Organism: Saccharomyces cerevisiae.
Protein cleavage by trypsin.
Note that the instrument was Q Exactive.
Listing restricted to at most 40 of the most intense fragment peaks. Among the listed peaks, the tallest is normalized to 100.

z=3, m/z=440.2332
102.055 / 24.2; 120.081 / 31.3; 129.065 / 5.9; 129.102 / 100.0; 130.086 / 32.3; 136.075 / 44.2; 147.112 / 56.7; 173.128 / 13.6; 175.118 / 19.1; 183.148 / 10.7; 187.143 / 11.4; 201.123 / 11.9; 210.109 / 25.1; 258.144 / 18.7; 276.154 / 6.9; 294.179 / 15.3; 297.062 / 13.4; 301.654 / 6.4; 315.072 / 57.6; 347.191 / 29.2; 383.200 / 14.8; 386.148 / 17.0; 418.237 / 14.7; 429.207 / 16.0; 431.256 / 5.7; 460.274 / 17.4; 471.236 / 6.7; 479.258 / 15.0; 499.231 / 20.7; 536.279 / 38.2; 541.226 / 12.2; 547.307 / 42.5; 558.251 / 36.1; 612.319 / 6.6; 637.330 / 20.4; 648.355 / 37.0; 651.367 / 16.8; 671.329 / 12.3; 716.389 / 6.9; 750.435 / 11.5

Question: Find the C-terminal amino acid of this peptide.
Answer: K, that is, lysine.

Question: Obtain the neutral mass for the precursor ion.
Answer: By the relation M = (m/z − 1.00728) × 3, M is 1317.678 Da.

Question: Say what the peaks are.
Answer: Imm-E at 102.055, y1-H2O at 129.102, y1-NH3 at 130.086, y1 at 147.112, y2-H2O at 258.144, y2 at 276.154, y3 at 347.191, b4 at 429.207, y4 at 460.274, b5-NH3 at 541.226, y5 at 547.307, b5 at 558.251, y6 at 648.355, b6 at 671.329

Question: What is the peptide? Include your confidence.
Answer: KANDELTSLAEK
Posterior probability: 99%

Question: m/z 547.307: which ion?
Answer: The annotation at m/z 547.307 is y5, which stands for the last 5 residues (SLAEK), charge 1+.

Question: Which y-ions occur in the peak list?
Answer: y1, y2, y3, y4, y5 and y6.

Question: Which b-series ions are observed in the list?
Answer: b4, b5 and b6.

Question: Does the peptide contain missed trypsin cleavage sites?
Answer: Cleavage did not occur after K1; the total is 1.